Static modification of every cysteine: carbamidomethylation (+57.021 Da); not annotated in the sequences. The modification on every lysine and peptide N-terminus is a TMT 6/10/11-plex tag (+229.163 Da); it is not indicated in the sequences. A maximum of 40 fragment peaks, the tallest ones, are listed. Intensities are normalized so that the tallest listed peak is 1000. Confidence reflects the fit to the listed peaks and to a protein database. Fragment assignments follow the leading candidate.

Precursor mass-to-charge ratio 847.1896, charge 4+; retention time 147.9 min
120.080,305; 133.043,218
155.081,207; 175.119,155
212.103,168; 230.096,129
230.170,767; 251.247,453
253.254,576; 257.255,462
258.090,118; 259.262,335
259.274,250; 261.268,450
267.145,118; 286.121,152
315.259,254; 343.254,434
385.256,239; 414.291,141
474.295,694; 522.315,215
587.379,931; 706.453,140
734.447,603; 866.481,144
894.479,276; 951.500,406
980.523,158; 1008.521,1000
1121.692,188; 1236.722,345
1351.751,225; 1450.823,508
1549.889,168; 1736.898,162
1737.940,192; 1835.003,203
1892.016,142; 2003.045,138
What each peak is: {"y1+ +R": 175.119, "y3+ +PI": 385.256, "y4+ +H": 522.315, "y7+ +ELK": 1121.692, "y8+ +D": 1236.722, "y9+ +D": 1351.751, "y10+ +V": 1450.823, "y11+ +V": 1549.889, "y13+ +GM": 1737.940, "y14+ +P": 1835.003, "y15+ +G": 1892.016, "b1+ +I": 343.254, "b2+ +M": 474.295, "b3+ +L": 587.379, "b4+ +F": 734.447, "b5+ +C": 894.479, "b6+ +G": 951.500, "b7+ +G": 1008.521, "y16-NH3+": 2003.045, "a1+": 315.259, "a4+": 706.453, "a5+": 866.481, "a7+": 980.523, "internal GP": 155.081, "internal GGP": 212.103, "internal PC-CO": 230.096, "internal PC": 258.090, "internal PGM": 286.121, "imm F": 120.080, "imm C(cam)": 133.043, "tag ion": 230.170}
Candidate: IMLFCGGPCTQGPGMVVDDELKHPIR (99%)
Modifications: only the fixed ones; Error: +2.1 ppm; Share of listed intensity explained: 77%; Backbone bonds with an ion: 18 of 25; Protein match: Protein transport protein SEC23 (MGAL_10B000911, A0A8B6BZ28); Neutral mass: 3384.729 Da; Residues whose order the peaks leave open: P8-Q11, G14-M15, E20-K22, P24-I25

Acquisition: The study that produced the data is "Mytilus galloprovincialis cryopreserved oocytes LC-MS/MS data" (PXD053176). Sample source (organism): Mytilus galloprovincialis. The digesting enzyme was trypsin. Instrument: LTQ Orbitrap Elite.